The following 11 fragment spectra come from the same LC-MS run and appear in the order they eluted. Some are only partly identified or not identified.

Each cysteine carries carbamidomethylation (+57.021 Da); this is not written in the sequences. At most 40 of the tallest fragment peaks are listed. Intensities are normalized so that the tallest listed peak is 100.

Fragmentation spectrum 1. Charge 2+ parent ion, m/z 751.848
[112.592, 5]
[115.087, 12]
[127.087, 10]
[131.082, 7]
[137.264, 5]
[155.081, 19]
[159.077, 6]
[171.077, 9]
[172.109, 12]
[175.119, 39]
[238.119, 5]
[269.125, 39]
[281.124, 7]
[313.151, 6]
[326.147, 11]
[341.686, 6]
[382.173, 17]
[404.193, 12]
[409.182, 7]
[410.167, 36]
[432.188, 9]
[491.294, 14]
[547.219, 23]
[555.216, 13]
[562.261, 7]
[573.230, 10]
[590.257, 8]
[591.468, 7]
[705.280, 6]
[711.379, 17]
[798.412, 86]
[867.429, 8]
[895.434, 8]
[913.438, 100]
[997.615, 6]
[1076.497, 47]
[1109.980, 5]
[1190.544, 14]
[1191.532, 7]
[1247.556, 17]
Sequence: TGPGNYN[+0.9840]SGYSTKR, probability 0.99
Calculated monoisotopic mass: 1501.6797 Da | Bonds covered: 9 of 13 | Order not shown by the fragments: T1-G2, G9-Y10, S11-K13
Fragment assignments:
internal GP-CO	127.087
a2	131.082
internal GP	155.081
b2	159.077
y1	175.119
b3-H2O	238.119
internal PGN	269.125
b4	313.151
internal GPGN	326.147
b5-H2O	409.182
b5-NH3	410.167
internal PGNY	432.188
y4	491.294
internal PGNYN[+0.9840]	547.219
a6	562.261
b6-NH3	573.230
b6	590.257
b7	705.280
y6	711.379
y7	798.412
y8-H2O	895.434
y8	913.438
y9	1076.497
y10	1190.544
y11	1247.556

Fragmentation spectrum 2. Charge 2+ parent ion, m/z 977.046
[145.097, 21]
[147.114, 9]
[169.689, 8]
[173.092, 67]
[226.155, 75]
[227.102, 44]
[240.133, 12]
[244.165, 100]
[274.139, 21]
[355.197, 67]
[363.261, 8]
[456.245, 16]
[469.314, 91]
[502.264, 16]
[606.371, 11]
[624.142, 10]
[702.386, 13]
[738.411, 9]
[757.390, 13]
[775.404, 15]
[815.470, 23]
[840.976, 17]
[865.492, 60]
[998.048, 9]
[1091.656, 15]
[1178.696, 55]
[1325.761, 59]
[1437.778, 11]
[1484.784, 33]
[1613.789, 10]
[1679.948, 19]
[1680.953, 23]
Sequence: TATPEKFSILGTTHPKPK, probability 0.99
Calculated monoisotopic mass: 1952.0731 Da | Bonds covered: 10 of 17 | Peptide ends: one end was not made by the enzyme | Order not shown by the fragments: T1-A2, P4-K6, G11-T13, P15-K16
Fragment assignments:
a2	145.097
y1	147.114
b2	173.092
y2-H2O	226.155
internal PE	227.102
y2	244.165
b3	274.139
internal PEK	355.197
internal TPEK	456.245
y4	469.314
internal PEKF	502.264
y5	606.371
internal PEKFSI	702.386
b7-H2O	757.390
b7	775.404
y8	865.492
y10	1091.656
y11	1178.696
y12	1325.761
b14	1484.784
y15	1679.948
y15 isotope	1680.953

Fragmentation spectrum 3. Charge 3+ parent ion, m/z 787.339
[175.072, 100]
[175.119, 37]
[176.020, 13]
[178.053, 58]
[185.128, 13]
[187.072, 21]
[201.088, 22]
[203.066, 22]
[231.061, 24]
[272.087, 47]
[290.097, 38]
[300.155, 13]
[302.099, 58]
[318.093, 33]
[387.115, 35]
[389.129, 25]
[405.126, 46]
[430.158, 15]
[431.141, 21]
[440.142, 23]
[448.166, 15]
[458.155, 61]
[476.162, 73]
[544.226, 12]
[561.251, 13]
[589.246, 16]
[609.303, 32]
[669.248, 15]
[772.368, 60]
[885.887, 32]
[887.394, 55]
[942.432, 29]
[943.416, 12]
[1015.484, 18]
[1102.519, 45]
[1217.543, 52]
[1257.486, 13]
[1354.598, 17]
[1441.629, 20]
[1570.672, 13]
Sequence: SSDDALAEESHDSKDYTTTMR isolated at M+1, probability 0.99
Calculated monoisotopic mass: 2357.9918 Da | Bonds covered: 15 of 20 | Order not shown by the fragments: A7-E8, T17-M20
Fragment assignments:
b2	175.072
y1	175.119
internal AL	185.128
internal DA	187.072
internal AE	201.088
internal SD	203.066
internal DD	231.061
b3-H2O	272.087
b3	290.097
internal DAL	300.155
internal DDA	302.099
internal SDD	318.093
b4-H2O	387.115
internal SDDA	389.129
b4	405.126
a5	448.166
b5-H2O	458.155
b5	476.162
a6	561.251
b6	589.246
y5	609.303
y6	772.368
y15++	885.887
y7	887.394
y16++	942.432
y8	1015.484
y9	1102.519
y10	1217.543
b12	1257.486
y11	1354.598
y12	1441.629
y13	1570.672

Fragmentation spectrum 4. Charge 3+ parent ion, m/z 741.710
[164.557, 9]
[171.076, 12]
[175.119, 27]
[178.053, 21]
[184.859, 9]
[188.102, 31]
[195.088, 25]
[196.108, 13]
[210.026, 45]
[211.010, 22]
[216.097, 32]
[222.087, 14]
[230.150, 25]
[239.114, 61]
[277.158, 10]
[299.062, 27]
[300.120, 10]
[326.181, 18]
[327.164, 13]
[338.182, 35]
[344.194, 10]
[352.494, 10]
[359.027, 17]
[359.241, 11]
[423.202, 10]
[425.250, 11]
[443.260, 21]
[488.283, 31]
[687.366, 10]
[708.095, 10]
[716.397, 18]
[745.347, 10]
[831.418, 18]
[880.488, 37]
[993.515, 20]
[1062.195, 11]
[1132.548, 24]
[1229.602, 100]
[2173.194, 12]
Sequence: NTKVQEGVHPSDVDIDELAR isolated at M+1, probability 0.99
Calculated monoisotopic mass: 2221.0975 Da | Bonds covered: 10 of 19 | Order not shown by the fragments: N1-T2, Q5-H9, S11-V13, I15-D16, L18-A19
Fragment assignments:
y1	175.119
a2	188.102
b2	216.097
internal TK	230.150
b5-H2O++	277.158
internal PSD	300.120
b3-H2O	326.181
b3-NH3	327.164
b3	344.194
y3	359.241
internal EGVH	423.202
b4-H2O	425.250
b4	443.260
y4	488.283
y6	716.397
b14-NH3++	745.347
y7	831.418
b9	993.515
y10	1132.548
y11	1229.602

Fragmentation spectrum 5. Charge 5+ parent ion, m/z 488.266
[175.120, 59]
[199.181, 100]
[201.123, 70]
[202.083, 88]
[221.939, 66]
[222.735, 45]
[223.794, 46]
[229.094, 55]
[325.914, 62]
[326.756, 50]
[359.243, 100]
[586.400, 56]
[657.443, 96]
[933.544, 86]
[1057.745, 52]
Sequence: ASNNPKAPTHTVEGVFEAVKALR isolated at M+1, probability 0.60
Fragment assignments:
y1	175.120
y3	359.243
y5	586.400
y6	657.443
y8	933.544

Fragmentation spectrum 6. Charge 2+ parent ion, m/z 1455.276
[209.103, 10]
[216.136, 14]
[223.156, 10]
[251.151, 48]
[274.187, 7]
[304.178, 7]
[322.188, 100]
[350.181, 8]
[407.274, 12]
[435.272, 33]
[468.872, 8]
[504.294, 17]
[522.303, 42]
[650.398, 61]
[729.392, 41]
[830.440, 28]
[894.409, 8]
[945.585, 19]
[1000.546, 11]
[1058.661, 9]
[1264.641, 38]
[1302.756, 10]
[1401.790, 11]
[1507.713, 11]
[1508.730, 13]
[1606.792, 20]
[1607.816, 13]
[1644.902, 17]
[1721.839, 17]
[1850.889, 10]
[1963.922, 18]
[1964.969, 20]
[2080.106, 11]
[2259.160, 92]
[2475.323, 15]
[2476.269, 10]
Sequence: LHALSKPVVLEDVQDTYAVTPTQEVR isolated at M+1, probability 0.99
Calculated monoisotopic mass: 2907.5342 Da | Bonds covered: 15 of 25 | Order not shown by the fragments: L1-H2, P7-V9, Q14-D15, T16-Y17, A18-V19, P21-E24, V25-R26
Fragment assignments:
internal HA	209.103
internal SK	216.136
a2	223.156
b2	251.151
y2	274.187
b3-H2O	304.178
b3	322.188
a4	407.274
b4	435.272
b5-H2O	504.294
b5	522.303
b6	650.398
y6	729.392
y7	830.440
b9	945.585
y9	1000.546
b10	1058.661
y11	1264.641
b12	1302.756
b13	1401.790
y13	1507.713
y13 isotope	1508.730
y14	1606.792
b15	1644.902
y15	1721.839
y16	1850.889
y17	1963.922
y20	2259.160

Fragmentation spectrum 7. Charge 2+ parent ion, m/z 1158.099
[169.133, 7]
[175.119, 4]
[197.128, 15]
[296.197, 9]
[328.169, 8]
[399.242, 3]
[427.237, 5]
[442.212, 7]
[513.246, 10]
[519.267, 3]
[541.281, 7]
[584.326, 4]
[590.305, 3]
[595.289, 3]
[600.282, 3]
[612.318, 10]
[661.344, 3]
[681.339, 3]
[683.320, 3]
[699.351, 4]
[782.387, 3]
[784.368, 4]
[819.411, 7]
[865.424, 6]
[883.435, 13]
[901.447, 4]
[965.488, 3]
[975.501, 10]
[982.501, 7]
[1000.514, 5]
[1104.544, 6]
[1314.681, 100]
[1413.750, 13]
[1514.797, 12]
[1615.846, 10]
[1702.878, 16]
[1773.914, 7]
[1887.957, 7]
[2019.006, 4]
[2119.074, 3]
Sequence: VPVMNASTTVPIEGVSAAASWAR isolated at M+1, probability 0.99
Calculated monoisotopic mass: 2313.1787 Da | Bonds covered: 16 of 22 | Order not shown by the fragments: V1-P2, P11-I12, G14-V15, S16-A17, S20-A22
Fragment assignments:
a2	169.133
y1	175.119
b2	197.128
b3	296.197
internal PVM	328.169
a4	399.242
b4	427.237
internal PVMN	442.212
internal PVMNA	513.246
y4	519.267
b5	541.281
a6	584.326
y5	590.305
b6-NH3	595.289
internal PVMNAS	600.282
b6	612.318
y6	661.344
b7-H2O	681.339
b7	699.351
b8-H2O	782.387
y8	819.411
b9-H2O	883.435
b9	901.447
y10	975.501
b10-H2O	982.501
b10	1000.514
y11	1104.544
y13	1314.681
y14	1413.750
y15	1514.797
y16	1615.846
y17	1702.878
y18	1773.914
y19	1887.957
y20	2019.006

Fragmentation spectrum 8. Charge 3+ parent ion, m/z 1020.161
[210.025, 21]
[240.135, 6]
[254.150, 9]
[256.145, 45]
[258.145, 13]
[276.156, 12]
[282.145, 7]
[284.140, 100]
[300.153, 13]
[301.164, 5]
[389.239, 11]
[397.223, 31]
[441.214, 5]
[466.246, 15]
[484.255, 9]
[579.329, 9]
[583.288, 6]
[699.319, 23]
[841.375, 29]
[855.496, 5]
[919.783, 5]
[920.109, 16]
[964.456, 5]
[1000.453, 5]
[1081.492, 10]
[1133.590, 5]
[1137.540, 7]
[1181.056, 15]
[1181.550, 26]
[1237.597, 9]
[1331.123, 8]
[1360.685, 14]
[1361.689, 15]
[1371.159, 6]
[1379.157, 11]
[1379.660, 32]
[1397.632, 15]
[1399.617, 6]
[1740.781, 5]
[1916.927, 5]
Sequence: EAVPWISLYEKDLDARDVDYCELEK isolated at M+2, probability 0.90
Calculated monoisotopic mass: 3055.4485 Da | Bonds covered: 9 of 24 | Order not shown by the fragments: E1-V3, P4-W5, L8-K11, D12-D14, A15-D19, Y20-E22, E24-K25
Fragment assignments:
y2-H2O	258.145
y2	276.156
b3-H2O	282.145
b3	300.153
y3	389.239
internal PWI	397.223
internal PWIS	484.255
b5	583.288
y11++	699.319
y6	841.375
y18++	1137.540
y19++	1181.056
b20-NH3++	1181.550
y20++	1237.597
y22++	1379.157
y22++ isotope	1379.660
y11	1397.632
y14	1740.781

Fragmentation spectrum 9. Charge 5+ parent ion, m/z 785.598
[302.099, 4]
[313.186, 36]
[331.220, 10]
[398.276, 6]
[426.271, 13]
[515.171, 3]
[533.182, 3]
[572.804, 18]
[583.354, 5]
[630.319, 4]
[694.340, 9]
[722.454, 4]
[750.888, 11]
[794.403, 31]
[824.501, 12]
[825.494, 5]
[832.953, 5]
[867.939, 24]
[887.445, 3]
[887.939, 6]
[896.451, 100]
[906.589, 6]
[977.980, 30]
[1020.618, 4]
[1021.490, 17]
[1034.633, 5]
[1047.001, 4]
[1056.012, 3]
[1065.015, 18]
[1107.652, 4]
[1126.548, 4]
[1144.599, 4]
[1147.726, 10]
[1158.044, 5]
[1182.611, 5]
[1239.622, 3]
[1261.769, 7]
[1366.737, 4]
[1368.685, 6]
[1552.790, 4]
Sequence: IQAILERPLLNSGSDGESSYGFSLQDFWLHTERR isolated at M+2, probability 0.99
Calculated monoisotopic mass: 3920.9446 Da | Bonds covered: 19 of 33 | Order not shown by the fragments: I1-A3, L5-R7, P8-L9, S12-D15, F27-E32
Fragment assignments:
internal DGE	302.099
b3	313.186
y2	331.220
a4	398.276
b4	426.271
y8++	572.804
y9++	630.319
y10++	694.340
y11++	750.888
y12++	794.403
b7	824.501
b16++	832.953
y13++	867.939
y14-H2O++	887.445
y14-NH3++	887.939
y14++	896.451
y15++	977.980
y16++	1021.490
b9	1034.633
y17-H2O++	1056.012
y17++	1065.015
y8	1144.599
b10	1147.726
y19++	1158.044
b11	1261.769

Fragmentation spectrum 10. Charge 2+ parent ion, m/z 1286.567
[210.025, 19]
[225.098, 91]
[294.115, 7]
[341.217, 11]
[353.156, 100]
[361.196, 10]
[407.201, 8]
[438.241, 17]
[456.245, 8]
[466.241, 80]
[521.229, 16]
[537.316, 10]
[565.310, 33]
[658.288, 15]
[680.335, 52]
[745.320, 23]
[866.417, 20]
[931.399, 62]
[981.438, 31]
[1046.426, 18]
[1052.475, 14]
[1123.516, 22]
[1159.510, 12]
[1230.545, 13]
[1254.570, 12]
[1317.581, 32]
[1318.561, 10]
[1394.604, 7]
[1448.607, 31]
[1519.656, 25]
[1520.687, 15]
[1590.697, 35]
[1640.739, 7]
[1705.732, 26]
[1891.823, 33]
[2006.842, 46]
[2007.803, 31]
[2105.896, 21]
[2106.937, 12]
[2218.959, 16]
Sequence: SHQLVDWDAAMSAIDWSHCWR isolated at M+1, probability 0.99
Calculated monoisotopic mass: 2570.1219 Da | Bonds covered: 18 of 20 | Order not shown by the fragments: S1-H2, W20-R21
Fragment assignments:
b2	225.098
internal QLV	341.217
b3	353.156
y2	361.196
internal QLVD	456.245
b4	466.241
y3	521.229
a5	537.316
b5	565.310
y4	658.288
b6	680.335
y5	745.320
b7	866.417
y6	931.399
b8	981.438
y7	1046.426
b9	1052.475
b10	1123.516
y8	1159.510
y9	1230.545
y10	1317.581
b13-H2O	1394.604
y12	1519.656
y13	1590.697
b15	1640.739
y14	1705.732
y16	2006.842
y17	2105.896

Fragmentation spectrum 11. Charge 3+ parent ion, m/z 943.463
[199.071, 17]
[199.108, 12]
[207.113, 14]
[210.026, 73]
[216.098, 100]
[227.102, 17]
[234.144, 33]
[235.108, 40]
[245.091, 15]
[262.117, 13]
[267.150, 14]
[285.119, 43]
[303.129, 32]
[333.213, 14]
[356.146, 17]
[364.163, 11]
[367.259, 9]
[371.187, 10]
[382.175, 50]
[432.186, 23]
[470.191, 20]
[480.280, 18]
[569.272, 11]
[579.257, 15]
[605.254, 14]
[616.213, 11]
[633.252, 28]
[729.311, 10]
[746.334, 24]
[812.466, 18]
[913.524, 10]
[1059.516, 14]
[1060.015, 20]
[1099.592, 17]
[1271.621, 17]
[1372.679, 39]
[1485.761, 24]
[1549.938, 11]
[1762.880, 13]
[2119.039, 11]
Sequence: SQSFFLPEENYITGDWTGKFFVSK isolated at M+1, probability 0.99
Calculated monoisotopic mass: 2826.3541 Da | Bonds covered: 11 of 23 | Order not shown by the fragments: S1-Q2, F4-L6, P7-E9, N10-Y11, T13-D15, W16-T17, G18-F20, S23-K24
Fragment assignments:
b2-NH3	199.071
internal PE-CO	199.108
internal SF-CO	207.113
b2	216.098
internal PE	227.102
y2	234.144
internal SF	235.108
b3-H2O	285.119
b3	303.129
y3	333.213
internal PEE	356.146
internal SFF-H2O	364.163
internal SFF	382.175
b4-H2O	432.186
internal PEEN	470.191
y4	480.280
b5-H2O	579.257
internal PEENY	633.252
internal PEENYI	746.334
y7	812.466
y18++	1059.516
y18++ isotope	1060.015
y9	1099.592
y12	1372.679
y13	1485.761
y15	1762.880

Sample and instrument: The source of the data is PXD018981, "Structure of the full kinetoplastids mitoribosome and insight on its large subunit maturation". Species in the dataset: Leishmania tarentolae and Trypanosoma cruzi cruzi. The enzyme used for digestion was trypsin. Tandem mass spectra were obtained on Q Exactive by means of HCD fragmentation.